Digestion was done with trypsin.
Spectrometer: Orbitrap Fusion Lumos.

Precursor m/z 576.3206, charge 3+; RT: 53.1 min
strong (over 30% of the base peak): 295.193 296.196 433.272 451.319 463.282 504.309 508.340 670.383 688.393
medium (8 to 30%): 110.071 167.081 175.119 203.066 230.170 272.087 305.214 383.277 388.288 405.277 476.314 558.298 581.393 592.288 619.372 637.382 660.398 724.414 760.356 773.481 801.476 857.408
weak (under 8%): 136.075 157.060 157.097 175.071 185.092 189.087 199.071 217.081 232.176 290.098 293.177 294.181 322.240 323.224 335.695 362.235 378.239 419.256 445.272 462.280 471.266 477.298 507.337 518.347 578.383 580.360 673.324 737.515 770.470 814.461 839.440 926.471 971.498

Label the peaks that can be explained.
157.097: internal PS-CO
167.081: internal PS-H2O
175.071: internal SD-CO
185.092: internal PS
189.087: internal SE-CO
199.071: internal SE-H2O
203.066: internal SD
217.081: internal SE
272.087: internal SDS-H2O
290.098: internal SDS
305.214: whole tag
405.277: a1+
433.272: b1+
451.319: y1+
476.314: a2+
504.309: b2+
508.340: y2+
619.372: y3-H2O+
637.382: y3+
660.398: a4+
670.383: b4-H2O+
688.393: b4+
724.414: y4+
773.481: a5+
801.476: b5+
839.440: y5+
926.471: y6+

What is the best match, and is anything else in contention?
1. (+304.21)-QAPSISDSEGK(+304.21) | near certain

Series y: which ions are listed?
y1, y2, y3, y4, y5 and y6.

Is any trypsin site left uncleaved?
No, none.